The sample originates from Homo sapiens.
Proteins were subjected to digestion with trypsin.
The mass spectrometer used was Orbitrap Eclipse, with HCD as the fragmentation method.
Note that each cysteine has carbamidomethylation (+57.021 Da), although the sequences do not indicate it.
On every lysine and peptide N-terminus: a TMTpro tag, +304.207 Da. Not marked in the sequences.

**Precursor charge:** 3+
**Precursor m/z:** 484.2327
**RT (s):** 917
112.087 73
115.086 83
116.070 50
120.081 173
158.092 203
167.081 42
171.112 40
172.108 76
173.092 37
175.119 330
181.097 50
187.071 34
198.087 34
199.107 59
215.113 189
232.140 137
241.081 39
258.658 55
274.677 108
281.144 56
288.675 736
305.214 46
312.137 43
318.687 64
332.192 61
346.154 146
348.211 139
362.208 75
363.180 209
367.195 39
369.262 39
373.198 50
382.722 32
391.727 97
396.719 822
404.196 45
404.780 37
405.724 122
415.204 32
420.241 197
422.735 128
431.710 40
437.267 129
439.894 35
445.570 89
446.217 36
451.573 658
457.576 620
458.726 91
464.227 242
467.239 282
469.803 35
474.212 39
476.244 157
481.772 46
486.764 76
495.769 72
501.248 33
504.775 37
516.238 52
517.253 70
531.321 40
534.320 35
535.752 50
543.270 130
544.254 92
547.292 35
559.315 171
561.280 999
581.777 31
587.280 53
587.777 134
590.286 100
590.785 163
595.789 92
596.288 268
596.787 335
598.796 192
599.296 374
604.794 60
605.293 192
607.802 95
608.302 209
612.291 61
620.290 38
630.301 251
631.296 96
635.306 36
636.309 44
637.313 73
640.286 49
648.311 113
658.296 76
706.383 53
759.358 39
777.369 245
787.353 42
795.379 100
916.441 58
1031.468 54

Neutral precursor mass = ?
The neutral mass is 1449.676 Da, from (m/z − 1.00728) × 3.

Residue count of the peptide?
Residues: 9.

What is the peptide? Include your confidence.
{"DRFS[+79.9663]PTMGR": "99%"}

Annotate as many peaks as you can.
Imm-R-NH3 112.087 | Imm-F 120.081 | y1-NH3 158.092 | int(PT-CO) 171.112 | y1 175.119 | int(PT-H2O) 181.097 | int(PT) 199.107 | y2-NH3 215.113 | y2 232.140 | y5 2+ 281.144 | b2 2+ 288.675 | intact tag 305.214 | y3-NH3 346.154 | b3 2+ 362.208 | y3 363.180 | b4-H3PO4 2+ 396.719 | b1 420.241 | y4-H2O 446.217 | p-H3PO4 3+ 451.573 | y4 464.227 | y8-H3PO4 2+ 467.239 | b6-H3PO4 2+ 495.769 | b6-H2O 2+ 535.752 | y5-H2O 543.270 | y5-NH3 544.254 | b2-NH3 559.315 | y5 561.280 | y6-H3PO4 630.301 | b3-NH3 706.383 | y7-H3PO4 777.369

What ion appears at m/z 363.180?
m/z 363.180 is assigned as y3, that is, the last 3 residues (MGR), charge 1+.

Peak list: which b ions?
b1, b2 and b3.